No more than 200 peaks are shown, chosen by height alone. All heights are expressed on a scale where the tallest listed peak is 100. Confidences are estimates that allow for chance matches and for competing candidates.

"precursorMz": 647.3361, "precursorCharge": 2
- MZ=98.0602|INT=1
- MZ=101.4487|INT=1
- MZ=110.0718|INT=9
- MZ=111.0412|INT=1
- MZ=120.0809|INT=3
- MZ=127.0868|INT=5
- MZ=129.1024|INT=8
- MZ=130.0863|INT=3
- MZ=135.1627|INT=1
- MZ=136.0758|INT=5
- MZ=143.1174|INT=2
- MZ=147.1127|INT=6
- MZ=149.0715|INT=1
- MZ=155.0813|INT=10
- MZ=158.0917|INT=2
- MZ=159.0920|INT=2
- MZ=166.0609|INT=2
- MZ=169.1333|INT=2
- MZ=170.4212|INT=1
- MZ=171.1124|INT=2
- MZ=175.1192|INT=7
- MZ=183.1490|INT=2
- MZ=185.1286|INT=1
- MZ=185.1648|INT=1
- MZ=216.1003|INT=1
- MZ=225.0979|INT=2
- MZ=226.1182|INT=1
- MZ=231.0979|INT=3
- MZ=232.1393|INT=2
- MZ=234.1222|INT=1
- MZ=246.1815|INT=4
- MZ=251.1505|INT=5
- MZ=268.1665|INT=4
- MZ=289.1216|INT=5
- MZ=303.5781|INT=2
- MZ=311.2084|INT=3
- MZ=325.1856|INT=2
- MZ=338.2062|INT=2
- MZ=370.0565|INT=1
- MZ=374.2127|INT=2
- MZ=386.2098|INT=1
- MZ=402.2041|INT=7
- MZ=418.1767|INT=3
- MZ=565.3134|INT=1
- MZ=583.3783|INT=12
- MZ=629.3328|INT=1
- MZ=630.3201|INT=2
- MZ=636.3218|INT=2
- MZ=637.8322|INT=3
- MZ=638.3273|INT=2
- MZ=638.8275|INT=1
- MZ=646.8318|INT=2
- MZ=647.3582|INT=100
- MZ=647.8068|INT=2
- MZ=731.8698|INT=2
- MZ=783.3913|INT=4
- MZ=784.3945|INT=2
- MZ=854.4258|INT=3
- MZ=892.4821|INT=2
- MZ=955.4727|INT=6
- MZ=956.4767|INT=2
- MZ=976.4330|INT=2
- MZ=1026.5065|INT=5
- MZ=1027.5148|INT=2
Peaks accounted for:
120.08  imm F
127.09  a2
129.10  y1-H2O
130.09  y1-NH3
147.11  y1
155.08  b2
246.18  y2
268.17  b3
636.32  y6
783.39  y7
784.39  y7 isotope
854.43  y8
955.47  y9
956.48  y9 isotope
1026.51  y10
1027.51  y10 isotope
Proposed sequence: GPLATAFSSSEVK, probability 99%
Modified residues: none
Molecular formula: C57H92N14O20
Theoretical neutral mass: 1292.6612 Da
Explained intensity: 24%
Cleavages seen: 8 of 12
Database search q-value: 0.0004
Protein: Centromere/kinetochore protein zw10 homolog (ZW10, A0AAF6DLP6)
Protein's organism: Bos taurus
Order not fixed by the main ion series: G1-P2, S8-E11

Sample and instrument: The sample is from Bos taurus. Experimental condition: strain: German Holstein; material: kidney cortex and medulla; medium: total mixed ration, 15% crude protein. Protease used: trypsin. Spectra from Q Exactive HF.